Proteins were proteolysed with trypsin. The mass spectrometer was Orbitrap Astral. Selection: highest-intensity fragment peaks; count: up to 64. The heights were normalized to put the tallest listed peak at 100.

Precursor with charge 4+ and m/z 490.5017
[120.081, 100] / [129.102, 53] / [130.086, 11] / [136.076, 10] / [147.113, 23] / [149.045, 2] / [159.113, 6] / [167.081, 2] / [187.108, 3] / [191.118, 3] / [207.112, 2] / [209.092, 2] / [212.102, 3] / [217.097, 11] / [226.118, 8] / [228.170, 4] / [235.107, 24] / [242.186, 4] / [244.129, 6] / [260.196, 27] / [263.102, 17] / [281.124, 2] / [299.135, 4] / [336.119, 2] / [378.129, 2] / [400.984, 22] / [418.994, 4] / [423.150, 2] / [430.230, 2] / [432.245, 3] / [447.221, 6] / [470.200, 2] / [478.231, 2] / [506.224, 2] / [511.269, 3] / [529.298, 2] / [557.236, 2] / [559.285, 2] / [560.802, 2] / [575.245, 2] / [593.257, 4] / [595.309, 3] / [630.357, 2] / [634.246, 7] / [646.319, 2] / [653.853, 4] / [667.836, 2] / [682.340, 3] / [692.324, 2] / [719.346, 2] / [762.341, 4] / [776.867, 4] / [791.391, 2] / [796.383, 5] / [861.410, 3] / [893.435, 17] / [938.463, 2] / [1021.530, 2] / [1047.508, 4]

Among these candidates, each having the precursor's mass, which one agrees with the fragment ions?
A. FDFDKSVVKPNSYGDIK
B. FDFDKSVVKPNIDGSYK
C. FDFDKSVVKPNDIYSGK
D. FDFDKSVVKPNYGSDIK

A, which is FDFDKSVVKPNSYGDIK.

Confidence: very strong
Peak identities: 120.081 imm. F, 129.102 y1-H2O, 130.086 y1-NH3, 136.076 imm. Y, 147.113 y1, 159.113 SV-CO internal, 187.108 SV internal, 212.102 PN internal, 228.170 VK internal, 235.107 a2, 242.186 y2-H2O, 244.129 DK internal, 260.196 y2, 263.102 b2, 281.124 PNS-H2O internal, 299.135 PNS internal, 336.119 YGD internal, 378.129 DFD internal, 423.150 SYGD internal, 430.230 DKSV internal, 432.245 y4, 447.221 y8 2+, 478.231 FDKS internal, 506.224 DFDK internal, 511.269 y9 2+, 560.802 y10 2+, 595.309 y5, 634.246 PNSYGD internal, 653.853 y12 2+, 682.340 y6, 796.383 y7, 893.435 y8, 938.463 b8, 1021.530 y9